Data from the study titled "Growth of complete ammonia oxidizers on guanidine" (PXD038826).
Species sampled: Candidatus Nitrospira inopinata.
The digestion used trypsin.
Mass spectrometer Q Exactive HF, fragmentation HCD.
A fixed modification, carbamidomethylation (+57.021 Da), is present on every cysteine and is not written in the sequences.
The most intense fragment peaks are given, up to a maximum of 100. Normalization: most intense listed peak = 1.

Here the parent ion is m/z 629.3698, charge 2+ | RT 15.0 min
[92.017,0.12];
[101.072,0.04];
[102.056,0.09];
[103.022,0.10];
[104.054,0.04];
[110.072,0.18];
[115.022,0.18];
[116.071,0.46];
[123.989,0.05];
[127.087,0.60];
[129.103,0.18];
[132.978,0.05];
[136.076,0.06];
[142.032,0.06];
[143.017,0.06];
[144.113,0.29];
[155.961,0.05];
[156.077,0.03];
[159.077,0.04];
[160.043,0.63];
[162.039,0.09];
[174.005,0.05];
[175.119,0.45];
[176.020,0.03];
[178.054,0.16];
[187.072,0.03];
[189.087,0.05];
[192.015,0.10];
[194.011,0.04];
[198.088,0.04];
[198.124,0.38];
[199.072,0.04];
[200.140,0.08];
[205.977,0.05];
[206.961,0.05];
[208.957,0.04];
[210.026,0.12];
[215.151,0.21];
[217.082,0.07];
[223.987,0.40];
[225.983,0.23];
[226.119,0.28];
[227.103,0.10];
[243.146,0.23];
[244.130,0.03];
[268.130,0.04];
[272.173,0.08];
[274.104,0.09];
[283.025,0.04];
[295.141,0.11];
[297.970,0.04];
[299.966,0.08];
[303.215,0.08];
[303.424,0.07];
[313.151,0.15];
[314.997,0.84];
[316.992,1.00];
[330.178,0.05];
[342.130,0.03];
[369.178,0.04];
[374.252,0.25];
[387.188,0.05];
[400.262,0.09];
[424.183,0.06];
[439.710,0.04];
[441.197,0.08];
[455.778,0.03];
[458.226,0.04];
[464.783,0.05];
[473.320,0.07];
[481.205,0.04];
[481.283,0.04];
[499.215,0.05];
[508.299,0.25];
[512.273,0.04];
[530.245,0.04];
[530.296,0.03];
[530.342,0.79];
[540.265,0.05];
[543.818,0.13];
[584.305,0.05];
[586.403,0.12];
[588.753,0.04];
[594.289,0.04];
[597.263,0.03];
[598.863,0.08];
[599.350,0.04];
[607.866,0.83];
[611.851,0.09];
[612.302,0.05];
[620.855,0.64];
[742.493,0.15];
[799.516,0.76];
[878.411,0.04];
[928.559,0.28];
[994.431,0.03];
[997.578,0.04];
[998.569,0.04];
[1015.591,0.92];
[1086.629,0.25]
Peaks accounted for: 175.12 -> y1 +R, 303.22 -> y2 +K, 374.25 -> y3 +A, 473.32 -> y4 +V, 530.34 -> y5 +G, 742.49 -> y7 +LV, 799.52 -> y8 +G, 400.26 -> y8(2+), 928.56 -> y9 +E, 464.78 -> y9(2+), 1015.59 -> y10 +S, 508.30 -> y10(2+), 1086.63 -> y11 +A, 543.82 -> y11(2+), 243.15 -> b2 +K(carb)A, 330.18 -> b3 +S, 455.78 -> y9-18(2+), 997.58 -> y10-18, 998.57 -> y10-17, 226.12 -> b2-17, 313.15 -> b3-17, 499.22 -> b5-17, 612.30 -> b6-17, 144.11 -> a1, 215.15 -> a2, 620.86 -> precursor-17(2+), 159.08 -> internal AS, 187.07 -> internal EG, 189.09 -> internal SE-28, 199.07 -> internal SE-18, 200.14 -> internal AK, 217.08 -> internal SE, 274.10 -> internal SEG, 387.19 -> internal SEGL, 102.06 -> E immonium
Possible identities:
  K(carb)ASEGLVGVAKR: 85%
Elemental formula: C53H96N18O17
Theoretical neutral mass: 1256.7201 Da
Species: Candidatus Nitrospira
Neutral mass: 1256.725 Da
Order not shown by the fragments: L6-V7